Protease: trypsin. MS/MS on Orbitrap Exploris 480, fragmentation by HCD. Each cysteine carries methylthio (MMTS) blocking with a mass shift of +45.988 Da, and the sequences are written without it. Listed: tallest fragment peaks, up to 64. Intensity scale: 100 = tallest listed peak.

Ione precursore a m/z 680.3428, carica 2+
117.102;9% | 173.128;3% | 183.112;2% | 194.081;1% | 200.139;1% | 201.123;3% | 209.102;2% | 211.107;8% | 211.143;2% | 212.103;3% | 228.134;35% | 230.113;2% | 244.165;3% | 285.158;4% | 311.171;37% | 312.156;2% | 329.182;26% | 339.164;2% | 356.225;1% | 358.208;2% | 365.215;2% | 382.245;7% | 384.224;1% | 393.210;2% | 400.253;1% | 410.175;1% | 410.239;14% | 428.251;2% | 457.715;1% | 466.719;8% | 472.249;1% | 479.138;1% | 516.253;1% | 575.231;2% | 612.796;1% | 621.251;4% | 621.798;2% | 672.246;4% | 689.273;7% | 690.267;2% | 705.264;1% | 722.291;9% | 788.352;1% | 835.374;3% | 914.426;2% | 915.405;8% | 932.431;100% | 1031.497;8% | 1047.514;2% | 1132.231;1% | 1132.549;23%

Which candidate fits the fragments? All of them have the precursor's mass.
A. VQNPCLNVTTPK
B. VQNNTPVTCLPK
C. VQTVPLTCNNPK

C, that is, VQTVPLTCNNPK.

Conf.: 99%
Matched peaks:
173.128: int. TV-CO
183.112: int. TV-H2O
200.139: a2
201.123: int. TV
211.107: b2-NH3
211.143: int. PL
212.103: int. NP
228.134: b2
230.113: int. QT
244.165: y2
311.171: b3-H2O
312.156: b3-NH3
329.182: b3
358.208: y3
400.253: a4
410.239: b4-H2O
428.251: b4
457.715: y8-H2O 2+
466.719: y8 2+
472.249: y4
479.138: int. TCNN
516.253: y9 2+
575.231: int. PLTCN
621.251: y5
621.798: y11-H2O 2+
689.273: int. PLTCNN
705.264: y6-NH3
722.291: y6
835.374: y7
914.426: y8-H2O
915.405: y8-NH3
932.431: y8
1031.497: y9
1132.549: y10